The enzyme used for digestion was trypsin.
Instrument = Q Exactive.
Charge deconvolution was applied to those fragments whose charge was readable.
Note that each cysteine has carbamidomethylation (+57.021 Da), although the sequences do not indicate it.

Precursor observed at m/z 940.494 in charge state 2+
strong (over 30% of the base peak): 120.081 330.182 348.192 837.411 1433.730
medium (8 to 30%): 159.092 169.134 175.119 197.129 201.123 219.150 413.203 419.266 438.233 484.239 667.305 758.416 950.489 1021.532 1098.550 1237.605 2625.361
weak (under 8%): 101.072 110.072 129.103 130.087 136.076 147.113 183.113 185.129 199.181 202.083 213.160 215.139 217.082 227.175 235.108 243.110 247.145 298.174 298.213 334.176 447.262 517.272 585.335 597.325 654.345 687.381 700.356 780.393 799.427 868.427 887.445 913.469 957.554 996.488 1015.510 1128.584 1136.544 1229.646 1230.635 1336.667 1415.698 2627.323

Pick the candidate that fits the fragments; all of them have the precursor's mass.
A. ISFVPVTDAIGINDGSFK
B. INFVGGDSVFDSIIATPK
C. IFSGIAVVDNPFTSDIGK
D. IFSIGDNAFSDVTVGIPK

Final answer: A, ISFVPVTDAIGINDGSFK.

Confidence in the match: 99%
Explained peaks: 120.081 = immonium F | 129.103 = y1-18 | 130.087 = y1-17 | 147.113 = y1 | 169.134 = int. VP-28 | 183.113 = b2-18 | 185.129 = int. AI | 197.129 = int. VP | 201.123 = b2 | 217.082 = int. TD | 219.150 = int. FV-28 | 235.108 = int. SF | 247.145 = int. FV | 298.174 = int. PVT | 330.182 = b3-18 | 334.176 = int. SFV | 348.192 = b3 | 413.203 = int. PVTD | 419.266 = a4 | 438.233 = y4 | 447.262 = b4 | 484.239 = int. PVTDA | 597.325 = int. PVTDAI | 667.305 = y6 | 780.393 = y7 | 837.411 = y8 | 950.489 = y9 | 1021.532 = y10 | 1237.605 = y12 | 1336.667 = y13 | 1433.730 = y14